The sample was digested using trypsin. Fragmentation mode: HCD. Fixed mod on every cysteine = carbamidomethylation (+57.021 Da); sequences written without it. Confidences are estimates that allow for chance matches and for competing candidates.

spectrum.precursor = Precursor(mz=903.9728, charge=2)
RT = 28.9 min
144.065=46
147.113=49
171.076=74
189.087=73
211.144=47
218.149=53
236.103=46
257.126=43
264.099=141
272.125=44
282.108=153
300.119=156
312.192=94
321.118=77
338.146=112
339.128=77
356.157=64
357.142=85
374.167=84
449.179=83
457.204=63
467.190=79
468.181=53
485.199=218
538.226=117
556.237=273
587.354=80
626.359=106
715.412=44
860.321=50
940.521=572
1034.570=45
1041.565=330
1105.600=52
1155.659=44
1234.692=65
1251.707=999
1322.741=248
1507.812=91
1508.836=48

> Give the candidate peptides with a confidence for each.
(+42.01)-EQGQAPITPQQGQALAK (99%)

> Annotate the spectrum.
m/z 144.065: a(1)
m/z 147.113: y(1)
m/z 211.144: internal PI
m/z 218.149: y(2)
m/z 257.126: internal QQ
m/z 272.125: a(2)
m/z 282.108: b(2)-H2O
m/z 300.119: b(2)
m/z 312.192: internal PIT
m/z 339.128: b(3)-H2O
m/z 357.142: b(3)
m/z 457.204: a(4)
m/z 467.190: b(4)-H2O
m/z 485.199: b(4)
m/z 538.226: b(5)-H2O
m/z 556.237: b(5)
m/z 587.354: y(6)
m/z 626.359: y(12)(2+)
m/z 715.412: y(7)
m/z 940.521: y(9)
m/z 1041.565: y(10)
m/z 1234.692: y(12)-NH3
m/z 1251.707: y(12)
m/z 1322.741: y(13)
m/z 1507.812: y(15)

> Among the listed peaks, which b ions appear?
b2, b3, b4 and b5.